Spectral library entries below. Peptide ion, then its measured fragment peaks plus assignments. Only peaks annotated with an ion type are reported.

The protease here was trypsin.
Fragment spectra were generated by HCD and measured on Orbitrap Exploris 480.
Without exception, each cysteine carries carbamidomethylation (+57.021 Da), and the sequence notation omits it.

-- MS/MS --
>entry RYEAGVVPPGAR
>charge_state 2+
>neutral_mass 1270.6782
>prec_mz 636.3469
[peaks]
- 102.055: 12 = imm E
- 112.087: 5 = imm R-NH3
- 136.076: 6 = imm Y
- 157.109: 13 = y1-H2O
- 175.119: 27 = y1
- 383.201: 3 = y4-NH3
- 449.214: 11 = b3
- 480.256: 22 = y5-NH3
- 497.283: 13 = y5
- 627.346: 14 = precursor-H2O 2+
- 627.833: 100 = precursor-NH3 2+
- 676.341: 7 = b6
- 747.410: 11 = a7
- 752.439: 6 = y8
- 775.409: 42 = b7
- 823.479: 19 = y9
- 952.521: 5 = y10
- 1069.571: 8 = a11
- 1097.574: 15 = b11
- 1115.579: 18 = y11
Conf.: confident, 99%